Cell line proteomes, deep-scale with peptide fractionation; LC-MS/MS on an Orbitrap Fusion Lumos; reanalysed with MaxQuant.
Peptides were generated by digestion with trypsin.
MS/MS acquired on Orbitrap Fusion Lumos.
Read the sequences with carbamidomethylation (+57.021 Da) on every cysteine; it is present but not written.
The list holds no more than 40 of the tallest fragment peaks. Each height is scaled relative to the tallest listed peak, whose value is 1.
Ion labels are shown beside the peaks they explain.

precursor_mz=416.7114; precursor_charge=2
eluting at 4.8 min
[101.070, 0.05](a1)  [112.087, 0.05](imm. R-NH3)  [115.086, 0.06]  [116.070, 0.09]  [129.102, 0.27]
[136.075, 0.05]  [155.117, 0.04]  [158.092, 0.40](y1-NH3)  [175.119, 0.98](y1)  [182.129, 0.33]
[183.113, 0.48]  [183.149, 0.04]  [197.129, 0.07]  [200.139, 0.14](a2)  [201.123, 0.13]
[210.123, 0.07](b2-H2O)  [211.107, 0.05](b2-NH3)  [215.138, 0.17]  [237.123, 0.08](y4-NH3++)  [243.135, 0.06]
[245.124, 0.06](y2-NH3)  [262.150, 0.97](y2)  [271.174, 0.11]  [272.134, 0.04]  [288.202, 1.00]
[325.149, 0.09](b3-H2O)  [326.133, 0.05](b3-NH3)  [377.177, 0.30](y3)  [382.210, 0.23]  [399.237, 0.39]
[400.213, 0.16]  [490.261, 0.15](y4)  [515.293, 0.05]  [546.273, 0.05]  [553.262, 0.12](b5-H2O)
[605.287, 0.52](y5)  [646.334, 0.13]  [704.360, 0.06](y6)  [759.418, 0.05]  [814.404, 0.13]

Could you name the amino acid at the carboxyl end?
It is arginine (R).

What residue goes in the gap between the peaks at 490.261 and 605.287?
Peak-to-peak difference 115.026; matches aspartate (D), residue mass 115.027.

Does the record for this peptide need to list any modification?
No modifications to list.

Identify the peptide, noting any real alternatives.
1. QVDLDSR (prob. 0.99)

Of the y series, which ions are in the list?
y1, y2, y3, y4, y5 and y6.

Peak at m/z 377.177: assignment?
At m/z 377.177 the ion is y3, which denotes the last 3 residues (DSR), charge 1+.

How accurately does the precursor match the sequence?
The error is -0.5 ppm relative to the theoretical m/z of 416.7116.